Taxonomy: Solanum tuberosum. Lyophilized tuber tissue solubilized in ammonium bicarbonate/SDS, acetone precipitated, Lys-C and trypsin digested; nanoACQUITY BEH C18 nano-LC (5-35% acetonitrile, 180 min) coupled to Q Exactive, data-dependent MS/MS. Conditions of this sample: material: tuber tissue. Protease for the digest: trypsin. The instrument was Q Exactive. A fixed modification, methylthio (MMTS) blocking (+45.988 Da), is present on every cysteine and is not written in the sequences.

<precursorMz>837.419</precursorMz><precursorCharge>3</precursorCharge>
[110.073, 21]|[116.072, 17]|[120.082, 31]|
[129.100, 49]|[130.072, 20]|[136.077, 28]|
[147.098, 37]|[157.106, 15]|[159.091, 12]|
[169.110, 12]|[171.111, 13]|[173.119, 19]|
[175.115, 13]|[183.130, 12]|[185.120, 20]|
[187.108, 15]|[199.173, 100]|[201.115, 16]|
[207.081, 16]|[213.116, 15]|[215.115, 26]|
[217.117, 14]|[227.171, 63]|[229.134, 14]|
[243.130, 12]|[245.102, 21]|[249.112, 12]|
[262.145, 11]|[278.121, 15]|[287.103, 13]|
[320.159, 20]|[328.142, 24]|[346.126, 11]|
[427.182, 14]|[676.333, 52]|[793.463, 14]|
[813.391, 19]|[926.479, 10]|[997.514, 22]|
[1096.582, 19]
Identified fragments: {"y6": 676.333, "y7": 813.391, "y8": 926.479, "y9": 997.514, "y10": 1096.582, "internal DET": 346.126, "Imm-H": 110.073}
Leading candidate: LIVDETVNDDNSVVALHPATMEK - fairly high
Mods: none
Molecular formula: C107H176N28O39S
Calculated monoisotopic mass: 2509.2370 Da
Cleavages seen: 5 of 22
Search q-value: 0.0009
Source protein: Cell division cycle protein 48 homolog (LOC102597683, M1BQM8)
Position in protein: 31-53
Protein's organism: Solanum tuberosum
Measured neutral mass: 2509.235 Da